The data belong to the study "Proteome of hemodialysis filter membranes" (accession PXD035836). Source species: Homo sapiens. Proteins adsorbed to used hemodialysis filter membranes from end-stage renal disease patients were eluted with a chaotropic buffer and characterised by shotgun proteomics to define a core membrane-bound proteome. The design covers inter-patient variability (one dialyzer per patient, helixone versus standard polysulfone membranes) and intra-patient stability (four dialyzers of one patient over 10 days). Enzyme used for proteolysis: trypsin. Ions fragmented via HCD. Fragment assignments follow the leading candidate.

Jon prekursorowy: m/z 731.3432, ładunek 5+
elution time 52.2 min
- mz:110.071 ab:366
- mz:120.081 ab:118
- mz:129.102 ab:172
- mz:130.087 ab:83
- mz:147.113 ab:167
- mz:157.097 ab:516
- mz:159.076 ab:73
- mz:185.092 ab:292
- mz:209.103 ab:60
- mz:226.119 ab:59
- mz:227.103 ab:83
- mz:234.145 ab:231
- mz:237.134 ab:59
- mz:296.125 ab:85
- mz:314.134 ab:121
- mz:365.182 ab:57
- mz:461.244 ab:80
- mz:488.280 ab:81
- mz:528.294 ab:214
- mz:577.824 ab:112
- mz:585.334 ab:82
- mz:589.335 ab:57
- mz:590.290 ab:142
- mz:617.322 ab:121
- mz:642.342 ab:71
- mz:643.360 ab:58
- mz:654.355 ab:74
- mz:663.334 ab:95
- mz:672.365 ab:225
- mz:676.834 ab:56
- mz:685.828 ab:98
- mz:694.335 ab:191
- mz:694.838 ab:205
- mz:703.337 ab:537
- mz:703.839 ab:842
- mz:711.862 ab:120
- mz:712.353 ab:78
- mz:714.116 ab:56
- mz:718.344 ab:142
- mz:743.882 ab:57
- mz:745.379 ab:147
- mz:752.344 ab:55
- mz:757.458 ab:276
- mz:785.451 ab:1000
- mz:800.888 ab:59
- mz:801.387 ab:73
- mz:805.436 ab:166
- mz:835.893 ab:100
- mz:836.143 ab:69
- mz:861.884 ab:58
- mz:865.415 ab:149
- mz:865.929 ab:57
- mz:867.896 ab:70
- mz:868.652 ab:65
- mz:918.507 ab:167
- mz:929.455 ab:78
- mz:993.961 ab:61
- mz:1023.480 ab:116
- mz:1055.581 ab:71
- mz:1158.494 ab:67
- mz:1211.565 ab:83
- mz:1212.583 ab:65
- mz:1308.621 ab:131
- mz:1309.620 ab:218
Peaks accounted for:
- y1, 147.113
- y2, 234.145
- y7, 805.436
- y8, 918.507
- y9, 1055.581
- y9++, 528.294
- y10++, 577.824
- y11++, 642.342
- y14++, 800.888
- y15++, 865.415
- y16++, 929.455
- y17++, 993.961
- b2, 185.092
- b3, 314.134
- b14++, 752.344
- y1-H2O, 129.102
- y1-NH3, 130.087
- b3-H2O, 296.125
- a2, 157.097
- imm(H), 110.071
- y14++ 13C, 801.387
Candidate peptides: {"SPEGEQEDRPGLHAYEKEDSDEVHLEELSLSK": 0.90}
Modified residues: none; Theoretical neutral mass: 3651.6813 Da; Precursor error: -0.4 ppm; Intensity explained: 34%; Bonds covered: 14 of 31; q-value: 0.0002; Observed mass: 3651.680 Da; Order not fixed by the main ion series: S1-P2, G4-A14, D19-D21, E26-L30
Looks chimeric with: RLLSDSLPPSTGTFQEAQSR (3+, m/z 730.71): y4 461.244, b5 585.334, y5 590.290, b6 672.365, y6 718.344, b7 785.451, y9 1023.480, y11 1211.565, y12 1308.621